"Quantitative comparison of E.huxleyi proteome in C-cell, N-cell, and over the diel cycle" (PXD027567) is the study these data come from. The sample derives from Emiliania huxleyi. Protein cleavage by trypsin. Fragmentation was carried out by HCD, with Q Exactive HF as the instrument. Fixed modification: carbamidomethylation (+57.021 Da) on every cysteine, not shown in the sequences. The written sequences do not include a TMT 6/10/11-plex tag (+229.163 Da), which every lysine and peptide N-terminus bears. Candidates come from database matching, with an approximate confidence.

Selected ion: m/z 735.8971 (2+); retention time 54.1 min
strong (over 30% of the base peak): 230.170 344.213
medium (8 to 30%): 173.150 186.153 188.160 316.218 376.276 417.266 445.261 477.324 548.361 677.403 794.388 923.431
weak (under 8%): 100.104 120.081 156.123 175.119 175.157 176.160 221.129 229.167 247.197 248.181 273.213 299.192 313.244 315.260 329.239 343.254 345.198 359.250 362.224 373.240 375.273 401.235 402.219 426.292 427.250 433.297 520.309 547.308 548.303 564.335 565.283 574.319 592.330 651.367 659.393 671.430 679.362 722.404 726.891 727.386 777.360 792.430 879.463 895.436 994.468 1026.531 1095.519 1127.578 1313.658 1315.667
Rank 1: NTFSDEATK
Certainty: 99%
Precursor mass error: +2.0 ppm; Matched intensity: 74%; Cleavages seen: 8 of 8; Protein: Heat shock protein 70 (EMIHUDRAFT_470246, R1E3S2); Stretches of unproven order: none
Assigned peaks: imm(F) at 120.081; cleaved tag at 230.170; a1 at 316.218; b1 at 344.213; y1-NH3 at 359.250; y1 at 376.276; a2 at 417.266; b2-H2O at 427.250; b2 at 445.261; y2 at 477.324; y3 at 548.361; a3 at 564.335; b3-H2O at 574.319; b3 at 592.330; a4 at 651.367; y4-H2O at 659.393; y4 at 677.403; b4 at 679.362; prec-H2O++ at 726.891; prec-NH3++ at 727.386; b5-NH3 at 777.360; y5 at 792.430; b5 at 794.388; y6 at 879.463; a6 at 895.436; b6 at 923.431; b7 at 994.468; y7 at 1026.531; b8 at 1095.519; y8 at 1127.578